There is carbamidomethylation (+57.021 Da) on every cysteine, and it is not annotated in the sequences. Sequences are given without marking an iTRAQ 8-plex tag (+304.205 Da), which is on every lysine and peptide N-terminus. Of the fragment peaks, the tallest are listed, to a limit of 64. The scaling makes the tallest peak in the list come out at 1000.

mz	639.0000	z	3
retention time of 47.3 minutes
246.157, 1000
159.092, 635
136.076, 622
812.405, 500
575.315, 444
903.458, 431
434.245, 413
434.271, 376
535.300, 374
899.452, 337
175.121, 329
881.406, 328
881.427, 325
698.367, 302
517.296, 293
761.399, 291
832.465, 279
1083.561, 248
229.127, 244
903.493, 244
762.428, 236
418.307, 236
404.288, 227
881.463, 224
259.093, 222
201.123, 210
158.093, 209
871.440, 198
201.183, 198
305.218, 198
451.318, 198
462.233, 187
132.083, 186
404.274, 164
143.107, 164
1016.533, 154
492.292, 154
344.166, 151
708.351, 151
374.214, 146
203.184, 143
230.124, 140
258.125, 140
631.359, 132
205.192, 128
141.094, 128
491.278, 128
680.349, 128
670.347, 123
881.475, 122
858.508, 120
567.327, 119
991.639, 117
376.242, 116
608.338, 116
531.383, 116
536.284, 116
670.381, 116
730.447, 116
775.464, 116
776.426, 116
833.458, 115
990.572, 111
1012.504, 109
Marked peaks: 175.121 (y1) | 246.157 (y2) | 462.233 (y4) | 575.315 (y5) | 761.399 (y6) | 903.458 (y8) | 1016.533 (y9) | 535.300 (b2) | 698.367 (b3) | 812.405 (b4) | 899.452 (b5) | 1083.561 (b7) | 158.093 (y1-NH3) | 229.127 (y2-NH3) | 517.296 (b2-H2O) | 680.349 (b3-H2O) | 881.427 (b5-H2O) | 670.381 (a3) | 871.440 (a5) | 201.123 (SL internal) | 258.125 (AW internal) | 136.076 (imm(Y)) | 159.092 (imm(W))
Match: ETYNSLAAWLTDAR
Estimated probability: 99%
Elemental formula: C78[13C]7H131N22[15N]O27
Monoisotopic mass: 1913.9790 Da
Precursor error: -0.4 ppm
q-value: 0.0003
From protein: Ras-related GTP-binding protein (Q695U9)
Position in protein: 36-49
Protein's organism: Felis catus
Order not shown by the fragments: E1-T2, T11-D12

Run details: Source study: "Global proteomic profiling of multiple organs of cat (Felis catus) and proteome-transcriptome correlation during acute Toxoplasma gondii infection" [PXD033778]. Sample species: Felis catus. Conditions of this sample: time: 7 days post-infection. Peptides were produced with trypsin as the protease. Mass spectrometer: TripleTOF 5600.